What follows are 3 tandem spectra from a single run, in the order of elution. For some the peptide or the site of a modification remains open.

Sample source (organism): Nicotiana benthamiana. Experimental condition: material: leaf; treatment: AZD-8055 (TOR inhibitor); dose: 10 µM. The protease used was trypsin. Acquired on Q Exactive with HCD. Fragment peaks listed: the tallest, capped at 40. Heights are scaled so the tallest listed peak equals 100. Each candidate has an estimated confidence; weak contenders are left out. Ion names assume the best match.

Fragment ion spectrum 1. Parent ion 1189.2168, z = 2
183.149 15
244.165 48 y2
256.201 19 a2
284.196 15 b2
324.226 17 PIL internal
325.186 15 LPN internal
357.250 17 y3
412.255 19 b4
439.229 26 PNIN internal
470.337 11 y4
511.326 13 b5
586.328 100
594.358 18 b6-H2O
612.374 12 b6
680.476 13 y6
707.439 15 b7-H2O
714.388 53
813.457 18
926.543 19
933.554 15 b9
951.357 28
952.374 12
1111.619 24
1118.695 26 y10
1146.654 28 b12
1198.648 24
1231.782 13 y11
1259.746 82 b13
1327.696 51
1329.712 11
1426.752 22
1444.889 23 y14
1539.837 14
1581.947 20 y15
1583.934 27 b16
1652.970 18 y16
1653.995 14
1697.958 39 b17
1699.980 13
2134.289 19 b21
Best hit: [+57.0215]-LLAGVTIAHGGVLPNINPILLPK
ID confidence: 60%
Other contenders: none in contention

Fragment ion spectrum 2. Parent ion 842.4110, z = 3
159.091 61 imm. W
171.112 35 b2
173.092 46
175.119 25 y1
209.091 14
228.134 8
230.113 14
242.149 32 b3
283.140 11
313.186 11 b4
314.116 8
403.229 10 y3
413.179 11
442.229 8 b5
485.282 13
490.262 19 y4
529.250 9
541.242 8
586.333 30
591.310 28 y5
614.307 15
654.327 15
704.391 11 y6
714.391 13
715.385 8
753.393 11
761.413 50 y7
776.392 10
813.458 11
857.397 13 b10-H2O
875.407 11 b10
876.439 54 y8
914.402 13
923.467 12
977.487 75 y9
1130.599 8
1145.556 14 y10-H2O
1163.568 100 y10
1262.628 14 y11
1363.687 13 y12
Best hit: AVAAESSTGTWTTVWTDGLTSLDR
ID confidence: 99%
Other contenders: none in contention
Modifications: none
Backbone bonds with an ion: 16 of 23
Stretches of unproven order: A1-V2, S6-T10, W11-T12, L22-D23

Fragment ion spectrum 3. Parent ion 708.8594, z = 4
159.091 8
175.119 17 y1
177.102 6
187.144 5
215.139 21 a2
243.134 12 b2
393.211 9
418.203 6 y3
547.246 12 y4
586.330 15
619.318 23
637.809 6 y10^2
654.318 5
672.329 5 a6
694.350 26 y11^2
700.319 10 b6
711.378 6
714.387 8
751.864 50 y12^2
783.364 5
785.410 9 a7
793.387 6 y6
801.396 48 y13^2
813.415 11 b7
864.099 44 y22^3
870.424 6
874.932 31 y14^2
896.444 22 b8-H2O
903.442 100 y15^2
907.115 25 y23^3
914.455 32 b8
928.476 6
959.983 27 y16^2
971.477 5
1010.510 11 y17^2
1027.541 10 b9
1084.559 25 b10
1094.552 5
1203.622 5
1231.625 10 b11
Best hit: LEGERDITLGFVDLLRD[-18.0106]DFVEQDR
ID confidence: 45%
Other contenders: LEGERDITLGFVDLLRDD[-18.0106]FVEQDR (confidence 45%)